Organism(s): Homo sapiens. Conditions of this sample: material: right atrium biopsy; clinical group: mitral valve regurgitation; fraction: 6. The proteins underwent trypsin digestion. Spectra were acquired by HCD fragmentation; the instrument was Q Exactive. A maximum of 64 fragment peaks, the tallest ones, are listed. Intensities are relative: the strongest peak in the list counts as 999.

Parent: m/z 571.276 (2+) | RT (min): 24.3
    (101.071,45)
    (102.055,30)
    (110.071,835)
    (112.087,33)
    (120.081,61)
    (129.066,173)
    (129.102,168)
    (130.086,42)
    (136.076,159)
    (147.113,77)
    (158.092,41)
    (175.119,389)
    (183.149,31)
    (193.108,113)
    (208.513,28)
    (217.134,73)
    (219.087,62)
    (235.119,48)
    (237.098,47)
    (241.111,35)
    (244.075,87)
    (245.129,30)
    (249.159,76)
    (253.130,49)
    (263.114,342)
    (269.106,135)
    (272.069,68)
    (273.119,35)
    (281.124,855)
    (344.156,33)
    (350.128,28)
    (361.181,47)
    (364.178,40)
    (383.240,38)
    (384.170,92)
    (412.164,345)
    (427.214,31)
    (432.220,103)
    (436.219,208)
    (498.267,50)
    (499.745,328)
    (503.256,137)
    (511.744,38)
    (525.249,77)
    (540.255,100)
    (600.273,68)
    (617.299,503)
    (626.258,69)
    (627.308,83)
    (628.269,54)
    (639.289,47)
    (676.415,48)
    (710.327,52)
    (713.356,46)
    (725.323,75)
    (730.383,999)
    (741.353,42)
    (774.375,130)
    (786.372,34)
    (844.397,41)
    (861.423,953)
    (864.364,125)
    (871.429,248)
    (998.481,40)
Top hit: (ac)-THMLNAAADR
Estimated confidence: 0.99
Mods: acetylation on the N-terminus | Theoretical neutral mass: 1140.5346 Da | Protein: ATP-binding cassette sub-family D member 2 (ABCD2, Q9UBJ2) | Taxon: Homo sapiens | Observed mass: 1140.537 Da
Identified fragments:
110.071  immonium H
112.087  immonium R-NH3
158.092  y1-NH3
175.119  y1
241.111  internal HM-CO
253.130  a2
263.114  b2-H2O
269.106  internal HM
273.119  y2-NH3
281.124  b2
344.156  y3-NH3
361.181  y3
384.170  a3
412.164  b3
432.220  y4
499.745  y9 2+
503.256  y5
525.249  b4
600.273  y6-NH3
617.299  y6
639.289  b5
710.327  b6
713.356  y7-NH3
730.383  y7
844.397  y8-NH3
861.423  y8
998.481  y9